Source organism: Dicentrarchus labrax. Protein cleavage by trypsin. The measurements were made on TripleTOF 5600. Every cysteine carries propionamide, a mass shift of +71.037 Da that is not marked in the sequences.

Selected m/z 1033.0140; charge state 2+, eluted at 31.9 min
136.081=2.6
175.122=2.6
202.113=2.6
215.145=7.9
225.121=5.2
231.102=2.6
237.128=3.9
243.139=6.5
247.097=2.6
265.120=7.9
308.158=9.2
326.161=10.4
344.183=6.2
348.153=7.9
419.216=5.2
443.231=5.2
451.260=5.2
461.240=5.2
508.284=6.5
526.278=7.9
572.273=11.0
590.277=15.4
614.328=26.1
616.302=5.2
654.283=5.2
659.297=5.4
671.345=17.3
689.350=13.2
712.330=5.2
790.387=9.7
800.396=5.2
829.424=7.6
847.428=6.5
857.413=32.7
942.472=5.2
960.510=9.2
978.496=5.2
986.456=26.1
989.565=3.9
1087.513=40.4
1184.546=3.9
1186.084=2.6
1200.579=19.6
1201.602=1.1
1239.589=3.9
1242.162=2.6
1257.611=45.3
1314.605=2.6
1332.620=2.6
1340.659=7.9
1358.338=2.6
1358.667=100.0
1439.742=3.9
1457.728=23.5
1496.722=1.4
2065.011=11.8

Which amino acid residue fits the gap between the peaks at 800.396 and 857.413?
The residue mass of glycine (G) is 57.021, which matches the gap of 57.017.

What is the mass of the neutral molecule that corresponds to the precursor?
2064.013 Da, the result of (m/z minus 1.00728) times 2.

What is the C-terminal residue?
Arginine, written R.

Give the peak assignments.
175.122: y1
451.260: y3
614.328: y4
800.396: y6
857.413: y7
986.456: y8
1087.513: y9
1200.579: y10
1257.611: y11
1358.667: y12
1457.728: y13
344.183: b3
978.496: b9
712.330: y5-NH3
1239.589: y11-H2O
1340.659: y12-H2O
1439.742: y13-H2O
225.121: b2-H2O
590.277: b5-H2O
689.350: b6-H2O
790.387: b7-H2O
847.428: b8-H2O
960.510: b9-H2O
2065.011: precursor
265.120: int(TY)

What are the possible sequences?
ELTYTVTGLTEGADYYIR
How sure: very strong

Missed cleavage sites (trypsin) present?
No site was missed.

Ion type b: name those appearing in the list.
b3 and b9.

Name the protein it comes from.
Titin (A0A8P4FY84), residues 7796 to 7813.